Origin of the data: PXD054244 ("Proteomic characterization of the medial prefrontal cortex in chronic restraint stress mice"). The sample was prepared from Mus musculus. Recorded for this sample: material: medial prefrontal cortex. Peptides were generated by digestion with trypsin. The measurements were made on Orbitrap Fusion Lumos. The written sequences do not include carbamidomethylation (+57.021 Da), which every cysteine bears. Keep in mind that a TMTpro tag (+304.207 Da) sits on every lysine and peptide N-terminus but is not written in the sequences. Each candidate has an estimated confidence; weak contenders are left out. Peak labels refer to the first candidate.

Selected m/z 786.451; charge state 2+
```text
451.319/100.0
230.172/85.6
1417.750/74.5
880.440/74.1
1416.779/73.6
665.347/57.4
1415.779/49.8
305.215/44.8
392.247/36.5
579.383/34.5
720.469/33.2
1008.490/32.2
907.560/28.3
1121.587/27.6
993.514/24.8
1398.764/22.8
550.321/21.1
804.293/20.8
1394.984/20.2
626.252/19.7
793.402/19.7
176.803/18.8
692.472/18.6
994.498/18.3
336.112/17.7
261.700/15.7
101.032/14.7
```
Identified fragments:
305.215: intact tag
392.247: b1
451.319: y1
550.321: b3
579.383: y2
665.347: b4
692.472: y3
880.440: b6
907.560: y5
993.514: b7
1121.587: b8
Best hit: SASDTNLQK 0.99
PTMs: only the fixed ones
Bonds covered: 6 of 8
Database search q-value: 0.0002
Source protein: Bridge-like lipid transfer protein family member 3B (Bltp3b, A2RSJ4)
Measured neutral mass: 1570.887 Da